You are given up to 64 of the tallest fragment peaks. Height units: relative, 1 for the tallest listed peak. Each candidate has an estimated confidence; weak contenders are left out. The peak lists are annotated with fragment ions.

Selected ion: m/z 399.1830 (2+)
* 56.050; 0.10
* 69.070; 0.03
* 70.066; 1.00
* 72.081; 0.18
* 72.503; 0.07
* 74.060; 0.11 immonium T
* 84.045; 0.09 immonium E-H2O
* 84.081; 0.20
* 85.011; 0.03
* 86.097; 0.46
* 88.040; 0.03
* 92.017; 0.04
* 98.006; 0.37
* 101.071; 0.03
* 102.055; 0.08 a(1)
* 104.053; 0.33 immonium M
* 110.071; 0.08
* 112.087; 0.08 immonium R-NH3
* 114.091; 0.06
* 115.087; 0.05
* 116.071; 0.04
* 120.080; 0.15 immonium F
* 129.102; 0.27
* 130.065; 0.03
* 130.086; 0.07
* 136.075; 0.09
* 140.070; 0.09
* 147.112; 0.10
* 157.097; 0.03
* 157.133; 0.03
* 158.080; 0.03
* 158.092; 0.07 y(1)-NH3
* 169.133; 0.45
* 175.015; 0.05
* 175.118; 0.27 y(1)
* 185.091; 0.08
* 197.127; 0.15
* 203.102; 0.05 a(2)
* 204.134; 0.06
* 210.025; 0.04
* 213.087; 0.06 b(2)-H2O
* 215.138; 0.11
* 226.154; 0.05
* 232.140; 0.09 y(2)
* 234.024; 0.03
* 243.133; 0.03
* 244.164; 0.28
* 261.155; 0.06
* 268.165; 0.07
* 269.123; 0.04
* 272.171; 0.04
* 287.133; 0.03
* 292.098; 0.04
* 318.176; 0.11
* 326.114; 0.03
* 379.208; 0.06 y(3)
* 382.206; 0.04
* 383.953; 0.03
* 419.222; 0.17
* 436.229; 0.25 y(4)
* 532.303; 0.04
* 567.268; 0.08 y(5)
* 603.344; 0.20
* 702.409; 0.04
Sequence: ETMGFGR
Chance of being right: 99%
Mods: none; Formula: C33H52N10O11S; Calculated monoisotopic mass: 796.3538 Da; Precursor mass error: -2.9 ppm; Bonds covered: 5 of 6; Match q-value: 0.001; From protein: Multidrug resistance ABC transporter ATP-binding and permease (NITMOv2_2407, A0A0K2GDZ0); Species: Nitrospira moscoviensis; Neutral mass: 796.351 Da

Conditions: The sample was prepared from Nitrospira moscoviensis. Sample conditions: run type: fraction series; strain: M-1; genome: NZ_CP011801.1; material: cells; medium: NOB mineral salts medium with nitrite; setting: membrane bioreactor, steady state; extract: soluble protein fraction, high pH reversed-phase fractionated; fraction: high pH fraction 3. Enzyme used for proteolysis: trypsin. The peptides were measured on Q Exactive.